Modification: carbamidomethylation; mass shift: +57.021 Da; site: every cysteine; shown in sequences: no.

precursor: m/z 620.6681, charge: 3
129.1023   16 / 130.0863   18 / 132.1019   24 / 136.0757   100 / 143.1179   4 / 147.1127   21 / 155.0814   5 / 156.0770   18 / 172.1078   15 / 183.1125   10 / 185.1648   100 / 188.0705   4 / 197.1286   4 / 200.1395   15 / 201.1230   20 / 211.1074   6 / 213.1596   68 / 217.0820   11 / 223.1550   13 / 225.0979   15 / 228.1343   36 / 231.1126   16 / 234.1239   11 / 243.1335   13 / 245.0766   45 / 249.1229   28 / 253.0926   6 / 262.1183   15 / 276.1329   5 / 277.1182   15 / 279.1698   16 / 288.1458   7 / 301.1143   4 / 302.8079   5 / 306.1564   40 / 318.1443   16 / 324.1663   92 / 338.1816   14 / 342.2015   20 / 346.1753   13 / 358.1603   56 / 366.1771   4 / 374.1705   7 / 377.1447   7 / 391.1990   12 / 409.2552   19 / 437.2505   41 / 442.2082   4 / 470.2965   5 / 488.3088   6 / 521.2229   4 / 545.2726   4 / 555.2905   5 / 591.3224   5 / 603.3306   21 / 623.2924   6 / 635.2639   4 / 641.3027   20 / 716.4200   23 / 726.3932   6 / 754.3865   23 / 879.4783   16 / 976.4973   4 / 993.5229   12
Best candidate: VSHIPGYINYLDELVK [secure]
Formula: C87H134N20O25; Monoisotopic mass: 1858.9829 Da; Share of listed intensity explained: 49%; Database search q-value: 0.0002; From protein: Peroxiredoxin AHP1 (AHP1, P38013); Measured neutral mass: 1858.982 Da; Cleavage: one end was not made by the enzyme
Annotation:
* 147.1127 = y1
* 488.3088 = y4
* 603.3306 = y5
* 716.4200 = y6
* 879.4783 = y7
* 993.5229 = y8
* 324.1663 = b3
* 437.2505 = b4
* 591.3224 = b6
* 754.3865 = b7
* 129.1023 = y1-H2O
* 130.0863 = y1-NH3
* 470.2965 = y4-H2O
* 976.4973 = y8-NH3
* 306.1564 = b3-H2O
* 409.2552 = a4
* 726.3932 = a7
* 318.1443 = int. PGY
* 338.1816 = int. SHI
* 342.2015 = int. ELV
* 358.1603 = int. LDE
* 391.1990 = int. YIN
* 521.2229 = int. YLDE
* 545.2726 = int. PGYIN
* 136.0757 = imm. Y

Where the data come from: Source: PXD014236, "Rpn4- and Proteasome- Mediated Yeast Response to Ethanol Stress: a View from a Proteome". The sample originates from Saccharomyces cerevisiae. The sample: medium: YPD. Digestion was done with trypsin. The mass spectrometer was Q Exactive HF.